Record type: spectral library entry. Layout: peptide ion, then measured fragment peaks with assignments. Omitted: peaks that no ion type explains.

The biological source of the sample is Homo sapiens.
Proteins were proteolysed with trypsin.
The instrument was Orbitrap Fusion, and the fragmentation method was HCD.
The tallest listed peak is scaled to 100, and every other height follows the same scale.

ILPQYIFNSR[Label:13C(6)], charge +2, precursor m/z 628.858
120.0807=24% "F immonium"
136.0760=5% "Y immonium"
181.1396=4% "y1"
183.1496=11% "LP-CO internal"
198.1248=13% "PQ-CO internal"
199.1814=18% "a2"
211.1435=6% "LP internal"
226.1185=46% "PQ internal"
227.1764=10% "b2"
268.1689=5% "y2"
382.2140=8% "y3"
389.1846=17% "PQY internal"
458.2467=10% "y7-H2O²⁺"
507.2624=14% "y8-NH3²⁺"
515.7731=47% "y8²⁺"
529.2820=28% "y4"
642.3698=35% "y5"
805.4301=100% "y6"
916.4659=15% "y7-NH3"
933.4875=38% "y7"
1030.5383=62% "y8"
Confidence: secure, 99%

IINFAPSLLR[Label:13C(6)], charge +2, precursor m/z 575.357
120.0800=9% "F immonium"
181.1371=5% "y1"
199.1802=39% "a2"
227.1741=10% "b2"
228.1338=5% "IN internal"
234.1221=6% "NF-CO internal"
262.1188=7% "NF internal"
296.1984=4% "y5²⁺"
333.1539=7% "NFA internal"
341.2202=3% "b3"
375.2018=6% "INF internal"
446.2419=4% "INFA internal"
591.3904=55% "y5"
662.4304=35% "y6"
725.3894=7% "b7-H2O"
809.4990=30% "y7"
838.4785=8% "b8-H2O"
906.5156=8% "y8-NH3"
923.5403=100% "y8"
1019.6008=4% "y9-NH3"
1036.6174=4% "y9"
Confidence: secure, 99%

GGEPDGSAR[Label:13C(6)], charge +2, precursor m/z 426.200
181.1391=17% "y1"
304.6571=61% "y6²⁺"
396.2281=70% "y4"
511.2587=86% "y5"
608.3107=100% "y6"
Confidence: secure, 99%

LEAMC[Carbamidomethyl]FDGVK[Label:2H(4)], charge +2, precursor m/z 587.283
120.0808=53% "F immonium"
151.1382=8% "y1"
215.1389=72% "a2"
243.1338=54% "b2"
307.2280=24% "y3"
314.1705=18% "b3"
363.1157=6% "AMC[Carbamidomethyl] internal"
422.2544=11% "y4"
423.1333=7% "C[Carbamidomethyl]FD internal"
430.6970=6% "y7²⁺"
569.3220=18% "y5"
729.3531=41% "y6"
860.3940=30% "y7"
931.4318=100% "y8"
1042.4631=9% "y9-H2O"
1060.4734=26% "y9"
Confidence: secure, 99%